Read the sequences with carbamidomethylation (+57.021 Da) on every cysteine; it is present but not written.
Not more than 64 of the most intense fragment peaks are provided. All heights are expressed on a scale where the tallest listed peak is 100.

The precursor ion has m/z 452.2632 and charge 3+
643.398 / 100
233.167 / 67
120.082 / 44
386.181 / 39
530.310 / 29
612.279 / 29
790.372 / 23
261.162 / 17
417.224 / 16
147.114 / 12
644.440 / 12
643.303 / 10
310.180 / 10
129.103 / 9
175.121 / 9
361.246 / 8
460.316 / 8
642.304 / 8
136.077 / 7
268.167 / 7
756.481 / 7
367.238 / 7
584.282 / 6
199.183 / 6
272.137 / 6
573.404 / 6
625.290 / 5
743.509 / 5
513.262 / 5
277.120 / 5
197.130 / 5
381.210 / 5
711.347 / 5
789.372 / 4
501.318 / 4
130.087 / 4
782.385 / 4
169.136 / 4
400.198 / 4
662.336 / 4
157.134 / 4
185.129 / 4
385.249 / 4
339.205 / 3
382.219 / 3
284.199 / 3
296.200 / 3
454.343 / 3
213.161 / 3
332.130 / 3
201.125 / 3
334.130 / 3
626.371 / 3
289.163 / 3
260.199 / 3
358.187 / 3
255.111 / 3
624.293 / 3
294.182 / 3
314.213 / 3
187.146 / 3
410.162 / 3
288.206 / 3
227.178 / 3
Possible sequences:
1. DRNPEVALVTIK, probability 0.99
Modified residues: none
Molecular formula: C59H103N17O19
Theoretical neutral mass: 1353.7616 Da
Mass error: +4.5 ppm
Bonds covered: 9 of 11
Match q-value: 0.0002
Neutral mass: 1353.768 Da
Fragment ions:
ion	m/z
y1	147.114
y2	260.199
y3	361.246
y4	460.316
y5	573.404
y6	644.440
y7	743.509
b2	272.137
b3	386.181
b5	612.279
b6	711.347
b7	782.385
y1-H2O	129.103
y1-NH3	130.087
y6-NH3 2+	314.213
b2-NH3	255.111
a3	358.187
a5	584.282
VAL internal	284.199
ALVT internal	385.249

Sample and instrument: Protein cleavage by trypsin. Measured on Orbitrap Fusion Lumos (HCD).